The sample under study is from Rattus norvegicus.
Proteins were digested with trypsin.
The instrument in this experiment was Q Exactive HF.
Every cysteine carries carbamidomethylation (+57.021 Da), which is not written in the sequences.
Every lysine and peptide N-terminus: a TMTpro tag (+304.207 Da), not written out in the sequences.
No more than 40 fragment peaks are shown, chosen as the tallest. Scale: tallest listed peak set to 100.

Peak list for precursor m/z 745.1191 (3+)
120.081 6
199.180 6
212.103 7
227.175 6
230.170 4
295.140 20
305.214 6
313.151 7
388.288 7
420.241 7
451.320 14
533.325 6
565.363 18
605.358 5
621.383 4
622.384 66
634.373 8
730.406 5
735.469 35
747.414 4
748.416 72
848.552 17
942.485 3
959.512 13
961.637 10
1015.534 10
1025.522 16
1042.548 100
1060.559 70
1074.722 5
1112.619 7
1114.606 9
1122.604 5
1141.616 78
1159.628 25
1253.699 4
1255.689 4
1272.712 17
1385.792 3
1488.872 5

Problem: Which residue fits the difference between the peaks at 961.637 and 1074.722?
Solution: Delta = 113.085; match: leucine or isoleucine (L/I) (residue mass 113.084).

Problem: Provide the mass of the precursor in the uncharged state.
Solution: A neutral mass of 2232.335 Da follows from (m/z − 1.00728) × 3.

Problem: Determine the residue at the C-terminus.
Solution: Lysine (K)

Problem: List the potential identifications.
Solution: N[+0.9840]LTNPNTVIILIGNK (confidence 0.99)

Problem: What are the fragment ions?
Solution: 451.320: y_1, 565.363: y_2, 622.384: y_3, 735.469: y_4, 848.552: y_5, 961.637: y_6, 1074.722: y_7, 420.241: b_1, 533.325: b_2, 634.373: b_3, 748.416: b_4, 959.512: b_6, 1060.559: b_7, 1159.628: b_8, 1272.712: b_9, 1385.792: b_10, 605.358: y_3-NH3, 730.406: b_4-H2O, 942.485: b_6-NH3, 1042.548: b_7-H2O, 1141.616: b_8-H2O, 1255.689: b_9-NH3, 199.180: internal II-CO, 212.103: internal NP, 227.175: internal II, 295.140: internal TNP-H2O, 313.151: internal TNP, 305.214: whole tag

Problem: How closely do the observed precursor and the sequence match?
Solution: Taking 745.1186 as the calculated m/z, the error equals +0.7 ppm.